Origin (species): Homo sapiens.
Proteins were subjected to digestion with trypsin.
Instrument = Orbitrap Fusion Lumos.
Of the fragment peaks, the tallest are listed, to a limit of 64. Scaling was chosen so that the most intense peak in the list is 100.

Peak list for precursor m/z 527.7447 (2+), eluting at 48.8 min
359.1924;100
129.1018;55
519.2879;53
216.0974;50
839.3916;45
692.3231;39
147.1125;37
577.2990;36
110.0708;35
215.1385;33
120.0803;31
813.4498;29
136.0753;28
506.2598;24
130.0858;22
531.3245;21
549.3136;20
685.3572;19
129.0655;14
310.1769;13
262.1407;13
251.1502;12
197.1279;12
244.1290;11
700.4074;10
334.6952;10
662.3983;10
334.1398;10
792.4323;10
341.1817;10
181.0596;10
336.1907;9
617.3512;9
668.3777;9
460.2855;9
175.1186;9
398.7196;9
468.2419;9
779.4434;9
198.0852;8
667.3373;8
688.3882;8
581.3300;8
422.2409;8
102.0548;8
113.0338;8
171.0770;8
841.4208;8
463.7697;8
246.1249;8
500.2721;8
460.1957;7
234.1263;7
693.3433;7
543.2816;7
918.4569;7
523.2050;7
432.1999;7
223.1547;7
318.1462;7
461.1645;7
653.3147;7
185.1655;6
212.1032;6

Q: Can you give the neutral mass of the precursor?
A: That works out to 1053.475 Da: (m/z − 1.00728) × 2.

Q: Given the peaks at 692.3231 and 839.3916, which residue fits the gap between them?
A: The step is 147.0685; phenylalanine (F) has residue mass 147.0684 and matches it.

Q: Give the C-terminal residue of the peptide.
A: Lysine, i.e. K.

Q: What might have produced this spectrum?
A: {"TNFDAFPDK": "confident"}

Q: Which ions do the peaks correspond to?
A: {"y1 +K": 147.11, "y2 +D": 262.14, "y3 +P": 359.19, "y4 +F": 506.26, "y5 +A": 577.30, "y6 +D": 692.32, "y7 +F": 839.39, "b2 +TN": 216.10, "y1-H2O": 129.10, "y1-NH3": 130.09, "y2-H2O": 244.13, "y3-H2O": 341.18, "b2-H2O": 198.09, "b4-NH3": 461.16, "int. FDA": 334.14, "Imm-F": 120.08}

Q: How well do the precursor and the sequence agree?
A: Against the calculated m/z of 527.7456, the error is -1.8 ppm.

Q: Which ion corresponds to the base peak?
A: Identity of m/z 359.1924: y3 - the last 3 residues (PDK), charge 1+.

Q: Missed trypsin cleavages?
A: None were missed.

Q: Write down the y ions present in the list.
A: y1, y2, y3, y4, y5, y6 and y7.